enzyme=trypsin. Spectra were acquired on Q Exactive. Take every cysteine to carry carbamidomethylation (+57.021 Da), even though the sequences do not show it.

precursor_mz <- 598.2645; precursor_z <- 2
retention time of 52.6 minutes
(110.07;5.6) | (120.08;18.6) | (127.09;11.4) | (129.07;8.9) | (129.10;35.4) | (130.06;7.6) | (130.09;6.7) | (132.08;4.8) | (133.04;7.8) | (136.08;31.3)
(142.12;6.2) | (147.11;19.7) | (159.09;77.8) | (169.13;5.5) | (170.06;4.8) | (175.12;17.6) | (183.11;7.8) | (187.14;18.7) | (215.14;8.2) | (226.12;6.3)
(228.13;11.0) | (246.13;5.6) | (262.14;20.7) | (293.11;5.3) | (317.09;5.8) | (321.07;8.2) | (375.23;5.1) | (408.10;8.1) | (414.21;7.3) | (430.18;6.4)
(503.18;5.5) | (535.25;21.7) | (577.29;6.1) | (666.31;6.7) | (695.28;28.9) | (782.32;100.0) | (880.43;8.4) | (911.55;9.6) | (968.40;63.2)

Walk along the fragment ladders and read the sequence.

The precursor has m/z 598.2645 and charge 2+, which gives a neutral mass of 1194.514 Da.

y fragments, read from the C-terminus, starting with one water and one proton (19.018):
y1 147.11: +128.09 = K
y2 262.14: +115.03 = D
y3 375.23: +113.09 = L/I
y4 535.25: +160.02 = C(+57.02)
y5 695.28: +160.03 = C(+57.02)
y6 782.32: +87.04 = S
y7 968.40: +186.08 = W
End of the y ladder to MH+: 227.12 = possibly A + R, or L/I + N, or Q + V

From a start of one proton (1.007), the b ions read from the N-terminal end:
b? 129.07: +128.06 = possibly Q, or A + G
b? 228.13: +99.06 = V
b? 414.21: +186.08 = W

Sequence with mass gaps: [128.06 Da]VWSCCLDK. I and L are not distinguished.

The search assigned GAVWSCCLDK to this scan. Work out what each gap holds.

128.06 = GA (calculated 128.059)
Whole peptide: calculated 1194.516 Da, measured 1194.514.

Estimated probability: 99%
Fragment ions:
129.07 → b2
129.10 → y1-H2O
130.09 → y1-NH3
133.04 → Imm-C(cam)
147.11 → y1
159.09 → Imm-W
228.13 → b3
262.14 → y2
321.07 → int CC
375.23 → y3
408.10 → int SCC
414.21 → b4
535.25 → y4
695.28 → y5
782.32 → y6
968.40 → y7